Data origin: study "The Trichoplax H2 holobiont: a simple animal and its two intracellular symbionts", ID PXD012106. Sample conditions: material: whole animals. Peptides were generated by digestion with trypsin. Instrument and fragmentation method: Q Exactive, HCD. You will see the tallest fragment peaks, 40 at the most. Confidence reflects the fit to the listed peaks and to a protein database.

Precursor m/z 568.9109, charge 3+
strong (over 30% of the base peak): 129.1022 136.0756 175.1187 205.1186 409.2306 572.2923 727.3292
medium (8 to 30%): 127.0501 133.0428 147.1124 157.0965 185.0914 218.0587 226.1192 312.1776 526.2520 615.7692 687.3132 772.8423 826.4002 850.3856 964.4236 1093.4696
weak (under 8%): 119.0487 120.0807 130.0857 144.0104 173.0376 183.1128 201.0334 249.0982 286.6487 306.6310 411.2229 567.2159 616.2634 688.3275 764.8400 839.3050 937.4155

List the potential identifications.
1) C(+57.02)GGTVHENYDYPHR (confidence 99%)

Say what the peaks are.
y1 175.12
y2 312.18
y3 409.23
y3(2+) 205.12
y4 572.29
y4(2+) 286.65
y5 687.31
y6 850.39
y7 964.42
y8 1093.47
y9(2+) 615.77
y13(2+) 772.84
b2 218.06
b6(2+) 306.63
b10(2+) 567.22
a1 133.04
immonium Y 136.08

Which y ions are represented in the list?
y1, y2, y3, y4, y5, y6, y7, y8, y9 and y13.

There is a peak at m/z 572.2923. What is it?
m/z 572.2923 is assigned as y4, that is, the last 4 residues (YPHR), charge 1+.

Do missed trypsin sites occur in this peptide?
There are none.